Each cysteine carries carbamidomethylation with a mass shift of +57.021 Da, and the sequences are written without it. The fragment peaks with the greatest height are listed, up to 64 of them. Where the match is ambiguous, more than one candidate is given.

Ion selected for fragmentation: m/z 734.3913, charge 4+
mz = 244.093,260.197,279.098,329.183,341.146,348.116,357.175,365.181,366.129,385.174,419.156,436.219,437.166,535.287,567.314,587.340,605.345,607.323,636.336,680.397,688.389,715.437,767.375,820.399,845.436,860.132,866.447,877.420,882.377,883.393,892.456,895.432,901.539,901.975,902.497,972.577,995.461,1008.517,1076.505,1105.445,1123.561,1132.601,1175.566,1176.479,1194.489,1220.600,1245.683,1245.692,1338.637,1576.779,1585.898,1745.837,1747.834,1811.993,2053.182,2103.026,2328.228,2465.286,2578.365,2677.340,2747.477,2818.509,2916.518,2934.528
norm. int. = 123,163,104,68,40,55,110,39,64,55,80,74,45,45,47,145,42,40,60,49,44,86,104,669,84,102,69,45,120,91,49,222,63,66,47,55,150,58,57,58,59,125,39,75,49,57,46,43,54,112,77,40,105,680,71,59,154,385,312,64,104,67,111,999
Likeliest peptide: DAGIIHCDLKPENILLCASVKPTEIK (high)
Calculated monoisotopic mass: 2933.5355 Da
Share of listed intensity explained: 63%
Bond coverage: 17 of 25
Neutral mass: 2933.536 Da
Stretches of unproven order: D1-G3, C7-D8, N13-I14, S19-V20, P22-E24, I25-K26
Identified fragments: 244.093 b3, 260.197 y2, 329.183 a4, 341.146 int(PEN), 357.175 b4, 567.314 int(PENIL), 587.340 y5, 607.323 b6, 680.397 int(PENILL), 715.437 y6, 845.436 b15^2, 860.132 y22^3, 882.377 b8, 892.456 b24^3, 901.539 y8, 901.975 b16^2, 972.577 y9, 995.461 b9, 1008.517 b18-H2O^2, 1123.561 b10, 1132.601 y10, 1220.600 b11, 1245.683 y11, 1576.779 b14, 1585.898 y14, 1811.993 y16, 2053.182 y18, 2103.026 b19-H2O, 2328.228 y20, 2465.286 y21, 2578.365 y22, 2934.528 p

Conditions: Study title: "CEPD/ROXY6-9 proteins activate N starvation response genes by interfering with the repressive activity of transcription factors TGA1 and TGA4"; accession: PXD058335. The sample was prepared from Arabidopsis thaliana. Sample details: strain: Col-0; material: root; treatment: biotin 150 µM, 1 h; extract: streptavidin pull-down of biotinylated proteins. Digestion of the proteins employed trypsin. Instrument: Q Exactive HF. The software merged each recognised isotope cluster into one peak at charge 1.